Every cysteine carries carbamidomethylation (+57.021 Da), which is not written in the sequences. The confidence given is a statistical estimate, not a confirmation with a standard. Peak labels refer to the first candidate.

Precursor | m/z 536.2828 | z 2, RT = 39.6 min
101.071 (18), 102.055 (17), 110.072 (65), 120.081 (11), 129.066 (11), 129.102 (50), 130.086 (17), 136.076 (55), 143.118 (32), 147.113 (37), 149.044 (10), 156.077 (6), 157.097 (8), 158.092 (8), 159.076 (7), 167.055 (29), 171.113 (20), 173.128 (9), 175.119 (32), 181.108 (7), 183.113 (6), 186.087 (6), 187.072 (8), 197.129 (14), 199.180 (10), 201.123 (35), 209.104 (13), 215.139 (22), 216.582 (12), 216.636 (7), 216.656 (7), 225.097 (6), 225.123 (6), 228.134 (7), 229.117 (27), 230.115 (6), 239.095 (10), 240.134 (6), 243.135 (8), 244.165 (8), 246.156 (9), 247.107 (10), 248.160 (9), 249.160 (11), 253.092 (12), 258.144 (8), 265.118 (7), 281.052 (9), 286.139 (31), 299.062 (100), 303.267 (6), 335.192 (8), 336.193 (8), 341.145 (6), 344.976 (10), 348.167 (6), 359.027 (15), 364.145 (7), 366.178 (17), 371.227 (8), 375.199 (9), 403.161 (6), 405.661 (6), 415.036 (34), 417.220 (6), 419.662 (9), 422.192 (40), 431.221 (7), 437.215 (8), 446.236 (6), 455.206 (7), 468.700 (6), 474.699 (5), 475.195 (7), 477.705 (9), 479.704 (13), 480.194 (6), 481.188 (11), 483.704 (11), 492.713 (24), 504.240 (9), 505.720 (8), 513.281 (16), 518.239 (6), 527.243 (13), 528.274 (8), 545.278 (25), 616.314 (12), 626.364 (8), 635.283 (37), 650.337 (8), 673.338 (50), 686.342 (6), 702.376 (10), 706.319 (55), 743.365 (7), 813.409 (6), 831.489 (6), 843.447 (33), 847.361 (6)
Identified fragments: Imm-E (102.055) | y1-NH3 (158.092) | y1 (175.119) | a2 (201.123) | b2 (229.117) | a3 (258.144) | b3 (286.139) | y5 (417.220) | y7 (545.278) | y8 (616.314) | y9 (673.338) | y11 (843.447)
Matches: {"VEGLGAGAGGAGR": "confident"}
Theoretical neutral mass: 1070.5469 Da
Matched intensity: 19%
Backbone bonds with an ion: 7 of 12
Organism: Homo sapiens

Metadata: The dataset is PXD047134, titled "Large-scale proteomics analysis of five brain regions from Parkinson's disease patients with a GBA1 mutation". Organism: Homo sapiens. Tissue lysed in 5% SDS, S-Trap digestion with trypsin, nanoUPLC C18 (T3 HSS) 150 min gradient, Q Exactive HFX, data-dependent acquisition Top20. Conditions of this sample: material: brain tissue; clinical group: idiopathic Parkinson's disease. Proteins were digested with trypsin. Fragmentation | HCD.